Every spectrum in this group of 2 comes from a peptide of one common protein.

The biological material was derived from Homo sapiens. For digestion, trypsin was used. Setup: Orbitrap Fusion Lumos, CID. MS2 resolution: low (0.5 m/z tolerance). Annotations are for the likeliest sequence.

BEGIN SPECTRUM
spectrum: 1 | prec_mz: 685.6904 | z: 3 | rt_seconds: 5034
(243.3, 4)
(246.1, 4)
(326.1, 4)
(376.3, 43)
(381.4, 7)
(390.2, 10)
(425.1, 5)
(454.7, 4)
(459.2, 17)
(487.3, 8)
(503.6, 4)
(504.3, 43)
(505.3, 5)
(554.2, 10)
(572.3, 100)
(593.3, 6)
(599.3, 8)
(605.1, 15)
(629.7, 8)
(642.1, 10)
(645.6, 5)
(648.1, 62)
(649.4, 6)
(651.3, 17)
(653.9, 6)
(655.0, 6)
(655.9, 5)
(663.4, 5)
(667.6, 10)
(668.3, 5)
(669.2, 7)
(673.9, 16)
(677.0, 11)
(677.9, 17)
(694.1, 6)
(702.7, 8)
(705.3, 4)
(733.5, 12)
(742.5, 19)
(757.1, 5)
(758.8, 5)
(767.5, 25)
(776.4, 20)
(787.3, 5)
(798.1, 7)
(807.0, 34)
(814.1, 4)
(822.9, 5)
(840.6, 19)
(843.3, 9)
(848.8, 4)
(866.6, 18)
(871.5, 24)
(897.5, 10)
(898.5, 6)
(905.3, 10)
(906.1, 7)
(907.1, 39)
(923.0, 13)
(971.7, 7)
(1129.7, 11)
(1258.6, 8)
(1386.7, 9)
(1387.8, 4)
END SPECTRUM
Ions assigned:
  376.3 y1
  504.3 y2
  651.3 y3
  326.1 y3^2
  390.2 y4^2
  454.7 y5^2
  677.9 y9^2
  742.5 y10^2
  807.0 y11^2
  871.5 y12^2
  907.1 y13^2
  605.1 y13^3
  243.3 b2
  572.3 b5
  702.7 b12^2
  776.4 b13^2
  840.6 b14^2
  487.3 y2-17
  733.5 y10-18^2
  425.1 b4-18
  554.2 b5-18
  459.2 b8-18^2
  1258.6 b11-18
  1386.7 b12-18
  767.5 b13-18^2
  629.7 y8^2 or b11-18^2
  505.3 y2 iso1
  1387.8 b12-18 iso1
Assignment: ELAEEEPHLVEQFQK[TMT6plex]
Confidence: high

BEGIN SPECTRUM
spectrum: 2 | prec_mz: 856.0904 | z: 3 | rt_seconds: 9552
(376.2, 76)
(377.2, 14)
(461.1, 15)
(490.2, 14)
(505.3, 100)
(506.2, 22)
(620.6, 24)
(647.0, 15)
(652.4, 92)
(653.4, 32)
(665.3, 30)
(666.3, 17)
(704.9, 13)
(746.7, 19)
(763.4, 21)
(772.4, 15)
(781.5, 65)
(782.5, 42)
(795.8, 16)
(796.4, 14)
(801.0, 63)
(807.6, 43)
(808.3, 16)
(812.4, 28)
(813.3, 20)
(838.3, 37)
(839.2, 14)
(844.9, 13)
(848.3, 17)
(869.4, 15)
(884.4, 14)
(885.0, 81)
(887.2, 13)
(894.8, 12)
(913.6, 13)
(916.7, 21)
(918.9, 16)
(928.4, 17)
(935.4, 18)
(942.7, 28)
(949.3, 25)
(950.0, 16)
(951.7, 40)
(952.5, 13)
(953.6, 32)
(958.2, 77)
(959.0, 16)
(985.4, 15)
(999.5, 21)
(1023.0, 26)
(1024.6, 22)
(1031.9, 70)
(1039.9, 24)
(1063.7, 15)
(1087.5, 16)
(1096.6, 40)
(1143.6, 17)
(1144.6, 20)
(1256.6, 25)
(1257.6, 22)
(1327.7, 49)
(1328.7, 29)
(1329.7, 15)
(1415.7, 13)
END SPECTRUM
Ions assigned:
  376.2 y1
  505.3 y2
  652.4 y3
  781.5 y4
  953.6 y6
  1024.6 y7
  951.7 y15^2
  665.3 b5
  812.4 b6
  1143.6 b9
  1256.6 b10
  1327.7 b11
  807.6 b14^2
  958.2 b17^2
  1031.9 b18^2
  1063.7 y17-18^2
  884.4 b16-18^2
  377.2 y1 iso1
  506.2 y2 iso1
  653.4 y3 iso1
  782.5 y4 iso1
  1257.6 b10 iso1
  1328.7 b11 iso1
Assignment: FFQELFDSELASQATAEFEK[TMT6plex]
Confidence: high

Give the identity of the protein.
Peroxisomal biogenesis factor 19 (PEX19, P40855).

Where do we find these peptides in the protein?
FFQELFDSELASQATAEFEK (70-89), ELAEEEPHLVEQFQK (93-107).

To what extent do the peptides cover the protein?
The protein has 299 residues and they cover 35 of them (12%).